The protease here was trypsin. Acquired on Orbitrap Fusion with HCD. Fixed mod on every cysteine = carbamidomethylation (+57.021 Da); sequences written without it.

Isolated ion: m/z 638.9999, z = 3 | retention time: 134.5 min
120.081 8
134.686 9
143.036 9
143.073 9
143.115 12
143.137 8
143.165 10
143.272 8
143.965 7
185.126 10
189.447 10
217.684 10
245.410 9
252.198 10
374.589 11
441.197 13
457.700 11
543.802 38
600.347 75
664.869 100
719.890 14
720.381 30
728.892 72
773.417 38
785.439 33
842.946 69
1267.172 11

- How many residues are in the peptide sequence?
  The peptide has 16 residues.

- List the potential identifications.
  * ETDLQELFR(+10)PFGSISR(+10) [high, 99%]

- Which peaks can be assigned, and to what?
  664.87,y11^2
600.35,y10^2
728.89,y12^2
842.95,y14^2
543.80,y9^2
773.42,y7
785.44,y13^2
720.38,y12-NH3^2
719.89,y12-H2O^2
441.20,b4-H2O
185.13,y1
120.08,immonium F

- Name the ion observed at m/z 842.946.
  m/z 842.946 is assigned as y14^2, that is, the last 14 residues (DLQELFRPFGSISR), charge 2+.